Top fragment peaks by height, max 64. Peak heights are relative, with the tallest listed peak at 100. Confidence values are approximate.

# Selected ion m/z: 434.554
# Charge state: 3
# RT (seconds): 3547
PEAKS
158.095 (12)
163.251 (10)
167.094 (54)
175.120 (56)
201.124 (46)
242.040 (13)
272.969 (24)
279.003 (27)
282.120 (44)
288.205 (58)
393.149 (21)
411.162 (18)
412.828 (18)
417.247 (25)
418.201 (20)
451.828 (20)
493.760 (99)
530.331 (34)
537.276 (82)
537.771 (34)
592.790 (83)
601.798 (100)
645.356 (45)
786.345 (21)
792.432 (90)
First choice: VESH(+57.02)FDLELR, 0.90
Chemical formula: C57H88N16O19
Calculated monoisotopic mass: 1300.6412 Da
Matched intensity: 75%
Neutral mass: 1300.640 Da
Order not shown by the fragments: none
Marked peaks: y1 = 175.120, y2 = 288.205, y3 = 417.247, y4 = 530.331, y5 = 645.356, y6 = 792.432, y7++ = 493.760, y8++ = 537.276, y9++ = 601.798, y1-NH3 = 158.095, y9-H2O++ = 592.790, a2 = 201.124, int. SH(+57.02) = 282.120, int. ESH(+57.02) = 411.162

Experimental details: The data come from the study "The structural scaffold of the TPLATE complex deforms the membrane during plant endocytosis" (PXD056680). Sample source (organism): Arabidopsis thaliana. Enzymatic digestion was performed using trypsin.